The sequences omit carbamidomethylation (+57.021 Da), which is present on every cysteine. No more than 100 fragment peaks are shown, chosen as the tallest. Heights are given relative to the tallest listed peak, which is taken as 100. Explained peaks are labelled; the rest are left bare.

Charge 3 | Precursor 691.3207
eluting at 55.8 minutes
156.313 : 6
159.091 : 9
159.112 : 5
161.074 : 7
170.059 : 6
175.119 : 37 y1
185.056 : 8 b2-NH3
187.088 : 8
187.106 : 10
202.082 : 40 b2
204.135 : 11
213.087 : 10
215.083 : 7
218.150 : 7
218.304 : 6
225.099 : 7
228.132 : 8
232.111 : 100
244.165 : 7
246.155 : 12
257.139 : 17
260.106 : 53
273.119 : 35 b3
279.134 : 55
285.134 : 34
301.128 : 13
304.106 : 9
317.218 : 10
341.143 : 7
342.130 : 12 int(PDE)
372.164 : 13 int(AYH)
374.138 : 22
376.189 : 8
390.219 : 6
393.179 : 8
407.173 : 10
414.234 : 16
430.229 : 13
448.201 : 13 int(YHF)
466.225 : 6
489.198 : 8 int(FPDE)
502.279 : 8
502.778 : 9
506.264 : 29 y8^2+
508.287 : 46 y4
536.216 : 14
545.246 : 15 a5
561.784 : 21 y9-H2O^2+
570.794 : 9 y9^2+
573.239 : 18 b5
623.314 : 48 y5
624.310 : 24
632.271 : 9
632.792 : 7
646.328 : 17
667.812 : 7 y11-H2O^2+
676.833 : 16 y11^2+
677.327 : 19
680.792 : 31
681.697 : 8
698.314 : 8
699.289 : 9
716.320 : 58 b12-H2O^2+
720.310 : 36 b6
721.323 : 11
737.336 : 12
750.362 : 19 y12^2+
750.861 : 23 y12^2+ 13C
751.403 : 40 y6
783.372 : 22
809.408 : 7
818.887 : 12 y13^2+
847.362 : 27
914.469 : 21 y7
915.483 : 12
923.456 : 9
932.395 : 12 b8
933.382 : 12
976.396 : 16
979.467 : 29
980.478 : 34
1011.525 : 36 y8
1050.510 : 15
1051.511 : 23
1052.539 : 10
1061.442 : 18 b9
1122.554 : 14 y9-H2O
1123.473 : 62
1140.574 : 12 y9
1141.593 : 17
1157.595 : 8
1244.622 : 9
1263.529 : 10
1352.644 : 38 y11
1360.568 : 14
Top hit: SNAYHFPDEPYKDGYIR - firm, 99%
Formula: C95H130N24O29
Bonds covered: 12 of 16
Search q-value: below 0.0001
Measured neutral mass: 2070.940 Da

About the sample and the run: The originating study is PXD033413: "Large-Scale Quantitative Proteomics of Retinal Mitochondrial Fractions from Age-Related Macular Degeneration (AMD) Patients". Taxonomy: Homo sapiens. Conditions of this sample: material: retinal pigment epithelium, organelle-enriched fraction; clinical group: early AMD (Minnesota Grading System stage 2). Protease used: trypsin. Spectra were acquired on Orbitrap Fusion Lumos.